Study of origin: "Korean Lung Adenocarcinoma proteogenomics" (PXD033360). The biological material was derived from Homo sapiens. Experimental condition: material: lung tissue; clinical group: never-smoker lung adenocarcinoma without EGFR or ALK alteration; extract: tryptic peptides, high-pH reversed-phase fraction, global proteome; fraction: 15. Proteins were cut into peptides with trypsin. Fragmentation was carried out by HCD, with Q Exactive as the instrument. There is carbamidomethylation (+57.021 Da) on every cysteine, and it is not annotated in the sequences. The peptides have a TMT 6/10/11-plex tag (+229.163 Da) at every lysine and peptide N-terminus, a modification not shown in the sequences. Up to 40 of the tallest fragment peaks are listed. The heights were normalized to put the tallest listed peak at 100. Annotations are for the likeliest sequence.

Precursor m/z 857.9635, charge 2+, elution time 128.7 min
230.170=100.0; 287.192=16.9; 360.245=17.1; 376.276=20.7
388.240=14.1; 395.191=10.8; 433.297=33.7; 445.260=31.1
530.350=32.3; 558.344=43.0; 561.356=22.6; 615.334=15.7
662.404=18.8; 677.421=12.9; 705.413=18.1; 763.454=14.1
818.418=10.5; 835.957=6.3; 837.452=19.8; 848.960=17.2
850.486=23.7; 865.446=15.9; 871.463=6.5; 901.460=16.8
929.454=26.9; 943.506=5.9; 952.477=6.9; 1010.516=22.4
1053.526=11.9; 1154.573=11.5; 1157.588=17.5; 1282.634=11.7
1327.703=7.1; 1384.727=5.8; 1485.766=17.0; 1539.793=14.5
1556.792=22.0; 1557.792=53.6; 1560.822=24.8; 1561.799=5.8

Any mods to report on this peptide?
No, none to report.

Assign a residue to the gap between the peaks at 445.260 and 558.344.
A difference of 113.084 is observed; it matches leucine or isoleucine (L/I), residue mass 113.084.

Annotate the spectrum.
376.28 is y1 +K, 433.30 is y2 +G, 561.36 is y3 +Q, 662.40 is y4 +T, 763.45 is y5 +T, 850.49 is y6 +S, 1010.52 is y7 +C, 1157.59 is y8 +F, 1327.70 is y10 +GL, 287.19 is b1 +G, 388.24 is b2 +T, 445.26 is b3 +G, 558.34 is b4 +L, 705.41 is b5 +F, 865.45 is b6 +C, 952.48 is b7 +S, 1053.53 is b8 +T, 1154.57 is b9 +T, 1282.63 is b10 +Q, 360.25 is a2, 530.35 is a4, 677.42 is a5, 837.45 is a6, 848.96 is precursor-18^2, 230.17 is tag ion

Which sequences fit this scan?
GTGLFCSTTQGK, 99%

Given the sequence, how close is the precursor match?
A theoretical m/z of 857.9636 puts the error at -0.1 ppm.